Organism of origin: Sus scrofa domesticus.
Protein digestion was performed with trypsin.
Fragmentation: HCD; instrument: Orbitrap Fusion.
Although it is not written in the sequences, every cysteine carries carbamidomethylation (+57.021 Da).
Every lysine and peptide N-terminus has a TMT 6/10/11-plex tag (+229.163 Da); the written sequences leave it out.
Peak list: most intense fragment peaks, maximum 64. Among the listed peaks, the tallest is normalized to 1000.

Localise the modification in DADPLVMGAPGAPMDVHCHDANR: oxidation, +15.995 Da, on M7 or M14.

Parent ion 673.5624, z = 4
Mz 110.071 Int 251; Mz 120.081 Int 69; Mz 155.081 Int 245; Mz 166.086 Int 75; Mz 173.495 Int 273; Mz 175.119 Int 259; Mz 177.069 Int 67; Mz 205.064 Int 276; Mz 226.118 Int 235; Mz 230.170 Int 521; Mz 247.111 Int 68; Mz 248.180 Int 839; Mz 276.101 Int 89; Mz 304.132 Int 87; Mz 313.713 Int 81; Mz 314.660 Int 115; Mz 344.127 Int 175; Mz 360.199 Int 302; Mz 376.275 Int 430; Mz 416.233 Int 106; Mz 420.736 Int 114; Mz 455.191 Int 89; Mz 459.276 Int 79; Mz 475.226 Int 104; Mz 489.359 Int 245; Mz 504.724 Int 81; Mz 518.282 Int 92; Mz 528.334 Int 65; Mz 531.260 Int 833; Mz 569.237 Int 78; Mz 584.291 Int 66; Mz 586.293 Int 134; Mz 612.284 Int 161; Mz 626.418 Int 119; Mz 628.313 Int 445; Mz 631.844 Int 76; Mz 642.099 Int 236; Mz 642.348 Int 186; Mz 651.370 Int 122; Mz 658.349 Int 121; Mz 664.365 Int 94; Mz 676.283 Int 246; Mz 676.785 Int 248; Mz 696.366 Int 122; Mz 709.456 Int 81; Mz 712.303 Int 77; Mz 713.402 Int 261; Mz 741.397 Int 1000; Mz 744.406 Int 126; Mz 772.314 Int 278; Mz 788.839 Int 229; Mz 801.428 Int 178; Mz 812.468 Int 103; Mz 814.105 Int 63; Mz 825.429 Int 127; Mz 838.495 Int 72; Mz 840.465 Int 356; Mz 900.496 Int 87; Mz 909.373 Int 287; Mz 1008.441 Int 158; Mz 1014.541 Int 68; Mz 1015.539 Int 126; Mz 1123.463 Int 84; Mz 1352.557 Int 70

So it is M7: DADPLVM[Oxidation]GAPGAPMDVHCHDANR. The signal assigned to y_11^2+ at 676.283 and y_14^2+ at 788.839 is compatible with M7 and not with M14.

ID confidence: confident
Fragment matches: 741.397 (b_5); 531.260 (b_3); 230.170 (tag ion); 628.313 (b_4); 840.465 (b_6); 360.199 (y_3); 909.373 (y_7); 772.314 (y_6); 205.064 (int M[Oxidation]G); 713.402 (a_5); 175.119 (y_1); 110.071 (imm. H); 676.785 (y_11^2+ 13C); 676.283 (y_11^2+); 155.081 (int PG); 226.118 (int GAP); 788.839 (y_14^2+); 344.127 (int PMD); 612.284 (y_5); 1008.441 (y_8); 416.233 (b_2); 475.226 (y_4); 812.468 (a_6); 455.191 (y_7^2+); 276.101 (int M[Oxidation]GA); 304.132 (int VM[Oxidation]G); 1123.463 (y_9); 504.724 (y_8^2+); 569.237 (int PGAPMD); 247.111 (int VM[Oxidation]); 177.069 (int M[Oxidation]G-28)